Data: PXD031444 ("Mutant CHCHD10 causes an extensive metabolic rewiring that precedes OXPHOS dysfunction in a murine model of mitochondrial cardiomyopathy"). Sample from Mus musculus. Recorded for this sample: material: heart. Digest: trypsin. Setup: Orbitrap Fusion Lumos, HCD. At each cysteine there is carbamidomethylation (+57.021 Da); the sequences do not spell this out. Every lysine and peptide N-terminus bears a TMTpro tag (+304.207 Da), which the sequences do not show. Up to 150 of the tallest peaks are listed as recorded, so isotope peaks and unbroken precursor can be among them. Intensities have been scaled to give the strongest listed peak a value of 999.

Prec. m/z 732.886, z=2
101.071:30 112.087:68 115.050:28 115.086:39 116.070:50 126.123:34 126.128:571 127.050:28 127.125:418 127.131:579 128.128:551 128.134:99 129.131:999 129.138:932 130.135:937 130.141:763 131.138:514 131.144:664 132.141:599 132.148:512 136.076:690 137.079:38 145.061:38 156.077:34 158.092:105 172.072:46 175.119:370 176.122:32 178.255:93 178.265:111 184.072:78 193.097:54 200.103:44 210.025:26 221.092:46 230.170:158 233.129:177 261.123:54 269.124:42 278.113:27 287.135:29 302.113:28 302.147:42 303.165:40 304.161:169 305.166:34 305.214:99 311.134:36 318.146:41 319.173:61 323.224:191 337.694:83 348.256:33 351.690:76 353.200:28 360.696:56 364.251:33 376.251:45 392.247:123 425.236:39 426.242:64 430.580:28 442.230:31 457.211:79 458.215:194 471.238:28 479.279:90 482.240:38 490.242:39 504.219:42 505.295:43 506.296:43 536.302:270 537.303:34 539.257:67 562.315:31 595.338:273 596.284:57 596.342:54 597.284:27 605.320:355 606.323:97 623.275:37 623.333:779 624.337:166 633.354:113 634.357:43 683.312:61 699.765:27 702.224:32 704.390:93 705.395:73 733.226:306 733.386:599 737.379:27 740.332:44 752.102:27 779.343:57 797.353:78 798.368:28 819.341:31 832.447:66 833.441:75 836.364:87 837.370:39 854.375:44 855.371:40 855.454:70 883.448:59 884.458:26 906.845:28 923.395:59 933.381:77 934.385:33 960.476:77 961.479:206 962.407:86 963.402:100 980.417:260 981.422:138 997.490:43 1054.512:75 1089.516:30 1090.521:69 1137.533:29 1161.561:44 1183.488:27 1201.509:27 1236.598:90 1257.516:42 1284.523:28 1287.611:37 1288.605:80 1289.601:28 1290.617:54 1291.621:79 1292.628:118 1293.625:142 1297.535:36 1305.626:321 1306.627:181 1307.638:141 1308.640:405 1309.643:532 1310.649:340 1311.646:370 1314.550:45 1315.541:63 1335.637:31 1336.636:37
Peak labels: 129.131 [reporter ion] | 130.135 [reporter ion] | 129.138 [reporter ion] | 130.141 [reporter ion] | 131.144 [reporter ion] | 132.141 [reporter ion] | 127.131 [reporter ion] | 126.128 [reporter ion] | 128.128 [reporter ion] | 131.138 [reporter ion] | 132.148 [reporter ion] | 127.125 [reporter ion] | 175.119 [y(1)] | 304.161 [y(2)] | 633.354 [b(4)] | 158.092 [y(1)-NH3] | 305.214 [intact tag] | 128.134 [reporter ion] | 704.390 [b(5)] | 960.476 [y(9)] | 705.395 [b(5) 13C] | 112.087 [imm. R-NH3] | 832.447 [b(6)] | 376.251 [b(1)] | 634.357 [b(4) 13C] | 505.295 [b(2)] | 126.123 [reporter ion] | 305.166 [y(2) 13C] | 348.256 [a(1)] | 176.122 [y(1) 13C] | 562.315 [b(3)] | 101.071 [imm. Q] | 1089.516 [y(10)] | 287.135 [y(2)-NH3]
Best hit: AEGAAQLSEER, 0.90
Modifications: only the fixed ones
Formula: C54[13C]7H102N16[15N]2O23
Protein match: Bcl-2-like protein 13 (Bcl2l13, P59017)
Species: Mus musculus
Observed mass: 1463.757 Da
Residues the ladder does not order: L7-E9